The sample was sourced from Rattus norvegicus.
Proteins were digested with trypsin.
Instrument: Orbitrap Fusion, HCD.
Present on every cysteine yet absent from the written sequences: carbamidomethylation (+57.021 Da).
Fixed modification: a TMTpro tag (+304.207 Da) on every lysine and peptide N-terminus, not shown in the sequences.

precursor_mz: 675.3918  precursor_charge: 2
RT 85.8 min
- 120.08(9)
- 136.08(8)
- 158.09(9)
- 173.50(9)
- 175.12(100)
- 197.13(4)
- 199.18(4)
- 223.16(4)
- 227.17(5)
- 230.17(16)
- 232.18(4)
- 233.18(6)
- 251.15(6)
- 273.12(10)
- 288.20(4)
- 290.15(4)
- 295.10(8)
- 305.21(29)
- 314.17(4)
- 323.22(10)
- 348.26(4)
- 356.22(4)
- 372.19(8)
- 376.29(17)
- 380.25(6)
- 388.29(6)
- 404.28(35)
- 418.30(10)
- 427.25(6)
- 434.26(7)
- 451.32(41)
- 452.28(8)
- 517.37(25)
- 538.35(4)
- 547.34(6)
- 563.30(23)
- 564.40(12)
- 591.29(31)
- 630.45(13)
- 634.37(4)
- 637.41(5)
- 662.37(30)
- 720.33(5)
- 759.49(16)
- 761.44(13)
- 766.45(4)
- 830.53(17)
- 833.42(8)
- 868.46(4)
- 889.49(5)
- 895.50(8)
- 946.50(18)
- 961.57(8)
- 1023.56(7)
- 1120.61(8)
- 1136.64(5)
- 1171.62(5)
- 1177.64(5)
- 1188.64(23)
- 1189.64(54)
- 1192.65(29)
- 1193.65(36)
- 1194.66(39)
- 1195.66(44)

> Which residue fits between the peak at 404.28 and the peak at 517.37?
The spacing of 113.09 matches leucine or isoleucine (L/I), whose residue mass is 113.08.

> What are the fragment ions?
{"y1 +R": 175.12, "y2 +D": 290.15, "y5 +AMV": 591.29, "y6 +E": 720.33, "y7 +I": 833.42, "y8 +L": 946.50, "b1 +V": 404.28, "b2 +L": 517.37, "b3 +I": 630.45, "b4 +E": 759.49, "b5 +A": 830.53, "b6 +M": 961.57, "y1-NH3": 158.09, "y2-NH3": 273.12, "y3-NH3": 372.19, "a1": 376.29, "int IEA": 314.17, "int LIE": 356.22, "int LIEA": 427.25, "cleaved tag": 305.21}

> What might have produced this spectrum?
VLIEAMVDR
Posterior probability: 0.99
Probable second peptide in the scan: EEVVQLQEEVHLLR/3 at m/z 675.72, with y2 288.20, y4 538.35, b2 563.30, y5 637.41, b3 662.37, b4 761.44, y6 766.45, b5 889.49, y7 895.50, y8 1023.56, y9 1136.64